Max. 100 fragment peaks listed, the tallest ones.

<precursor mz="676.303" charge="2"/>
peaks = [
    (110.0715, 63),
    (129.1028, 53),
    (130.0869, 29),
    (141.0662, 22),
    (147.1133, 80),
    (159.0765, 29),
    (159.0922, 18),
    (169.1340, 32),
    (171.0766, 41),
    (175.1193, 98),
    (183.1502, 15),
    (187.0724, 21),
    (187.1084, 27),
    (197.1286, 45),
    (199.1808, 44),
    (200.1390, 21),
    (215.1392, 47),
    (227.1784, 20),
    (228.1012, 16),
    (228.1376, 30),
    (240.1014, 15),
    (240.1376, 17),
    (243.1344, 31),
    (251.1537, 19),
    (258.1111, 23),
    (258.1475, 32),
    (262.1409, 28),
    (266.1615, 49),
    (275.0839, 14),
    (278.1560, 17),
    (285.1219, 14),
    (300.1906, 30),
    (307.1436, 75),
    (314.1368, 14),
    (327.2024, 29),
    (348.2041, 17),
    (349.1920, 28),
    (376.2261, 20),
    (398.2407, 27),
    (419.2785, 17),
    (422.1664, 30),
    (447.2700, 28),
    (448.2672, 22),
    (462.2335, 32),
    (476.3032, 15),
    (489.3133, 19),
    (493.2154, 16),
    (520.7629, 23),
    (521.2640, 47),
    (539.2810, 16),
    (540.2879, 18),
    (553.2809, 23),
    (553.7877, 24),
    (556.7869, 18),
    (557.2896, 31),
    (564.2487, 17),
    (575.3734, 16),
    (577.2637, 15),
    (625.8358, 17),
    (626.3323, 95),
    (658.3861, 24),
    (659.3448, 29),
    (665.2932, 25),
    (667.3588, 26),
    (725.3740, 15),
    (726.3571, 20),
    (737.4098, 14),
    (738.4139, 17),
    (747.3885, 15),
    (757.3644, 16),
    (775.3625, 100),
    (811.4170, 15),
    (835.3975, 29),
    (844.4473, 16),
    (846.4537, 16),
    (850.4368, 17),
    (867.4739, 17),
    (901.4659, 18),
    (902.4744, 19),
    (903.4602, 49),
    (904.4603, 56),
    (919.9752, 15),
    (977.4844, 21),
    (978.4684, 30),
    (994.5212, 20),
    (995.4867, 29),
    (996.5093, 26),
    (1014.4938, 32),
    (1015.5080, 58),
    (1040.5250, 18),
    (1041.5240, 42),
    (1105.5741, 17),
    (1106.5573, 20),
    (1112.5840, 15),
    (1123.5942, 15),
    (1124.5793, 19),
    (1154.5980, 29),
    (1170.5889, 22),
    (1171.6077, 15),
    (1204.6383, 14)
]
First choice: LENC(cam)GLTAAN(deam)C(cam)K (prob. 90%)
Modifications: carbamidomethylation on C4, deamidation on N10 and carbamidomethylation on C11 | Calculated mass: 1350.5908 Da | Share of listed intensity explained: 15% | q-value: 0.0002 | From protein: Ribonuclease inhibitor (RNH1, A0AAA9SSX1) | Position in protein: 275-286 | Observed mass: 1350.591 Da | Order not fixed by the main ion series: L1-E2, N3-C4, G5-L6
Annotation:
  147.1133 y1
  307.1436 y2
  422.1664 y3
  564.2487 y5
  665.2932 y6
  835.3975 y8
  243.1344 b2
  129.1028 y1-18
  130.0869 y1-17
  215.1392 a2

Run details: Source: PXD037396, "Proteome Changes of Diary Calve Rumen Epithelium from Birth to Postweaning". Biological source: Bos taurus. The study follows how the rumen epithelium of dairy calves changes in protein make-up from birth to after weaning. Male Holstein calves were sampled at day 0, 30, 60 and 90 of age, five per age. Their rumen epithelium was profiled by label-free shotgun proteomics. Conditions of this sample: strain: Holstein; material: rumen epithelium. The sample was digested using trypsin. Mass spectrometer Q Exactive HF, fragmentation HCD.